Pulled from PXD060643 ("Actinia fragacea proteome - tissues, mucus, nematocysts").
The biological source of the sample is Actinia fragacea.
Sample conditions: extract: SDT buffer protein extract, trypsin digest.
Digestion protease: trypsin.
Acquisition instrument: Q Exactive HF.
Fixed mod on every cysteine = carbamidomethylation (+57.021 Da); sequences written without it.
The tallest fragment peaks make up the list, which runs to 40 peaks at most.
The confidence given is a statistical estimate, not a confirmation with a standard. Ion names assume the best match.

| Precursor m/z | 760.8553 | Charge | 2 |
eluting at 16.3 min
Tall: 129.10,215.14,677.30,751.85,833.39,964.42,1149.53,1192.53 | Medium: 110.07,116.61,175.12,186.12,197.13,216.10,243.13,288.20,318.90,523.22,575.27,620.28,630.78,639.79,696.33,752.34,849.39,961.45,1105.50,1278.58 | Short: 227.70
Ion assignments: 175.12 y1+ +R, 288.20 y2+ +I, 849.39 y7+, 964.42 y8+ +D, 1149.53 y10+ +GK, 575.27 y10++, 1278.58 y11+ +E, 639.79 y11++, 696.33 y12++ +L, 243.13 b2+ +EL, 630.78 y11-H2O++, 215.14 a2+, 751.85 precursor-H2O++, 752.34 precursor-NH3++, 186.12 internal-GK
Possible identities:
1) ELEGKDEDSTEIR (99%)
Modifications: none | Monoisotopic mass: 1519.7002 Da | Measured neutral mass: 1519.696 Da